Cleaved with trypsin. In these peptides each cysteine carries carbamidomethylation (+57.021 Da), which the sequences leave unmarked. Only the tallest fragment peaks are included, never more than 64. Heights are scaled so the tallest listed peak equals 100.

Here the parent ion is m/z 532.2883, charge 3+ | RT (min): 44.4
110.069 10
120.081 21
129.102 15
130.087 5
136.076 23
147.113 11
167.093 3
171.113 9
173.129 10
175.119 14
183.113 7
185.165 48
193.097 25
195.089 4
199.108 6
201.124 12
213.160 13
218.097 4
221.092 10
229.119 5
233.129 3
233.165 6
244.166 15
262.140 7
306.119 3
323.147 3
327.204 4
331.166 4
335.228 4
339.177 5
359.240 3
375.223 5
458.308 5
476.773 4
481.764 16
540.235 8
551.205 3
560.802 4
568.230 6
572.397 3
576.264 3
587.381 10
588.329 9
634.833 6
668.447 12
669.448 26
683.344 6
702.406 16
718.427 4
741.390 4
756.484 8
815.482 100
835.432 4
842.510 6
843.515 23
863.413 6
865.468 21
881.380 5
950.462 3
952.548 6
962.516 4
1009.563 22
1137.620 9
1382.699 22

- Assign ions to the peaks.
  y(1)+ +R at 175.119 | y(6)+ at 718.427 | y(7)+ +P at 815.482 | y(8)+ +H at 952.548 | y(8)++ at 476.773 | y(9)+ +G at 1009.563 | y(10)+ +Q at 1137.620 | y(11)++ +M at 634.833 | y(12)+ +N at 1382.699 | y(13)++ +V at 741.390 | b(2)+ +LV at 213.160 | b(3)+ +N at 327.204 | y(10)-NH3++ at 560.802 | y(12)-NH3++ at 683.344 | a(2)+ at 185.165 | int. GH-CO at 167.093 | int. GH at 195.089 | int. QGH at 323.147

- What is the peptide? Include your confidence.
  LVNMQGHPMTLVVR
How sure: confident, 99%
Other contenders: none
Likely also present: GYSSPIVALR, 2+, precursor 531.80. Ions: b(2)+ at 221.092 | y(3)+ at 359.240 | y(4)+ at 458.308 | y(6)+ at 668.447 | y(8)+ at 842.510